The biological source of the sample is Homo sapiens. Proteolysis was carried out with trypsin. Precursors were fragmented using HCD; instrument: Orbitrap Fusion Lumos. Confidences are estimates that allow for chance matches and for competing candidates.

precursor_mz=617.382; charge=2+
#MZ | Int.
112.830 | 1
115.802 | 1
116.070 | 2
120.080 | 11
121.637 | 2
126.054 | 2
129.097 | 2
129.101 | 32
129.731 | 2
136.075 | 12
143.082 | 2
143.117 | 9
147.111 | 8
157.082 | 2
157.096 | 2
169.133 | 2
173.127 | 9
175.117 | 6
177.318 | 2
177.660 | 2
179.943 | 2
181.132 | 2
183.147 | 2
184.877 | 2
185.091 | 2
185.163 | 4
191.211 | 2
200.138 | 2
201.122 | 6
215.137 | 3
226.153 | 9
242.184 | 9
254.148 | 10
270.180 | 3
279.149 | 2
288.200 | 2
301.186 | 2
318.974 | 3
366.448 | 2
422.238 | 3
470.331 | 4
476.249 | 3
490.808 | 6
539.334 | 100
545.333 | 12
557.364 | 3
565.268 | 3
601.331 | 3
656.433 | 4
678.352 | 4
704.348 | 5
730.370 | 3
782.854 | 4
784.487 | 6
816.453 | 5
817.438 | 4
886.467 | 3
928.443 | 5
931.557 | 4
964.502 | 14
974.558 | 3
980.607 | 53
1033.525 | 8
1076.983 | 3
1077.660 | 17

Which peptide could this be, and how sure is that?
[Carbamidomethyl]-VPPVQVSPLIK
Confidence: strong

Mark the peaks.
mz,ion
539.33,y10 2+
980.61,y9
129.10,a1
1077.66,y10
254.15,b2
242.18,y2-H2O
226.15,a2
147.11,y1
490.81,y9 2+
784.49,y7
470.33,y4
656.43,y6
270.18,y5-H2O 2+
557.36,y5
422.24,int PPVQ
974.56,b9
185.09,int SP
157.10,b1

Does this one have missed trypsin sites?
No, none.